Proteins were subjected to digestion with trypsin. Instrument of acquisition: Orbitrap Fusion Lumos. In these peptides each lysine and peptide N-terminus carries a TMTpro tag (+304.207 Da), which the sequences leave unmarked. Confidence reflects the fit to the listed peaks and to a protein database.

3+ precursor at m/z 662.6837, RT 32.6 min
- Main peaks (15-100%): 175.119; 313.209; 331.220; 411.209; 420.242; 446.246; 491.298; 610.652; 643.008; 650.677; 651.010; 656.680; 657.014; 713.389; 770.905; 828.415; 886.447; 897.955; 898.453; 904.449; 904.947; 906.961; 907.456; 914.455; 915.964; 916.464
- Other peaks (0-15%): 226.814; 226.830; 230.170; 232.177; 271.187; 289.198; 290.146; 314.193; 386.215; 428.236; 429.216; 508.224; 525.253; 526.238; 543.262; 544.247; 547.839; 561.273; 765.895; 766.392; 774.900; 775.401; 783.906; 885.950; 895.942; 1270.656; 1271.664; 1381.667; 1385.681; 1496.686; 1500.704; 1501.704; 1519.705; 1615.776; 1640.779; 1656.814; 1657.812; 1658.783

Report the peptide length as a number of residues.
11 residues in total.

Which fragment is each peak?
| m/z | ion |
|---|---|
| 175.119 | y1 |
| 331.220 | y2 |
| 446.246 | y3 |
| 561.273 | y4 |
| 783.906 | y10²⁺ |
| 420.242 | b1 |
| 491.298 | b3²⁺ |
| 547.839 | b4²⁺ |
| 713.389 | b7²⁺ |
| 770.905 | b8²⁺ |
| 828.415 | b9²⁺ |
| 313.209 | y2-H2O |
| 314.193 | y2-NH3 |
| 428.236 | y3-H2O |
| 429.216 | y3-NH3 |
| 543.262 | y4-H2O |
| 544.247 | y4-NH3 |
| 774.900 | y10-H2O²⁺ |
| 897.955 | b10-NH3²⁺ |
| 656.680 | precursor-H2O³⁺ |
| 657.014 | precursor-NH3³⁺ |
| 775.401 | y10-H2O²⁺ M+1 |
| 898.453 | b10-NH3²⁺ M+1 |

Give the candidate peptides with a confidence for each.
DKEISEDDDRR (secure, 99%)

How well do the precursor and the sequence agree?
The calculated m/z is 662.6843, so the error is -0.9 ppm.